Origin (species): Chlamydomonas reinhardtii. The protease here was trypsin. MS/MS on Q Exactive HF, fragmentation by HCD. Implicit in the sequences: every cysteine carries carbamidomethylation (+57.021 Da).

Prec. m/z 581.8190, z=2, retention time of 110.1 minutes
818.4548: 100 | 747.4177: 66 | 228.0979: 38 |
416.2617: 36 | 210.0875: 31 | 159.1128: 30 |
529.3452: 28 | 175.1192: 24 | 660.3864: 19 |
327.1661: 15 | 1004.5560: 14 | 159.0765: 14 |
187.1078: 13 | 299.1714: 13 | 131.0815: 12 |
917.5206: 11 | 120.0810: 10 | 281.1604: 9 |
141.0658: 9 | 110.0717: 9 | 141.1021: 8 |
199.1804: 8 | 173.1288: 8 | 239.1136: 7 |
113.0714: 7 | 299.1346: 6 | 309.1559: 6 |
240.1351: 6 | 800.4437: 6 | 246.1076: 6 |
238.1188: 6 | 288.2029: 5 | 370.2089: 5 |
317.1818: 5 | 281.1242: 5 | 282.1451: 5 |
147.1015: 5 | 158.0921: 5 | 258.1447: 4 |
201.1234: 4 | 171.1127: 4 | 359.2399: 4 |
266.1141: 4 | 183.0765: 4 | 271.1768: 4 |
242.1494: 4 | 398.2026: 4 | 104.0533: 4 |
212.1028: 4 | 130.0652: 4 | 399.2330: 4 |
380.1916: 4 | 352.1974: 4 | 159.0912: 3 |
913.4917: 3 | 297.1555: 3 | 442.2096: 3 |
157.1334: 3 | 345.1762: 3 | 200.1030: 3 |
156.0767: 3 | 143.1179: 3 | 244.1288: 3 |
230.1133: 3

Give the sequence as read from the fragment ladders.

Given a precursor m/z of 581.8190 and a charge of 2+, the neutral mass equals 1161.623 Da.

The y ladder begins at 19.018 (water plus a proton) and is read from the C-terminus:
y1 175.1192: +156.1014 = R
y2 288.2029: +113.0837 = L/I
y3 359.2399: +71.0370 = A
y4 416.2617: +57.0218 = G
y5 529.3452: +113.0835 = L/I
y6 660.3864: +131.0412 = M
y7 747.4177: +87.0313 = S
y8 818.4548: +71.0371 = A
y9 917.5206: +99.0658 = V
y10 1004.5560: +87.0354 = S
MH+ - last y ion: 158.07 = possibly A + S, or G + T (order not shown)

Beginning at a proton (1.007), read the b ions from the N-terminus:
b2 159.0765: +158.0692 = possibly A + S, or G + T (order not shown)
b3 246.1076: +87.0311 = S
b4 345.1762: +99.0686 = V

Sequence with mass gaps: [158.0692]SVASMLGALR. Any L could be I.

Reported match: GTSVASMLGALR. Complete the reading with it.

Gap 158.0692 -> GT (158.069)
Whole peptide: calculated 1161.618 Da, measured 1161.623.

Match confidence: near certain
Fragment ions: immonium M at 104.0533; a2 at 131.0815; b2-18 at 141.0658; int(VA-28) at 143.1179; y1-17 at 158.0921; b2 at 159.0765; int(SV-28) at 159.1128; int(VA) at 171.1127; y1 at 175.1192; int(SV) at 187.1078; b3-18 at 228.0979; int(SVA-18) at 240.1351; int(LGA) at 242.1494; b3 at 246.1076; int(SVA) at 258.1447; y2-17 at 271.1768; y2 at 288.2029; a4 at 317.1818; b4-18 at 327.1661; b4 at 345.1762; y3 at 359.2399; b5-18 at 398.2026; y4-17 at 399.2330; y4 at 416.2617; y5 at 529.3452; y6 at 660.3864; y7 at 747.4177; y8-18 at 800.4437; y8 at 818.4548; y9 at 917.5206; y10 at 1004.5560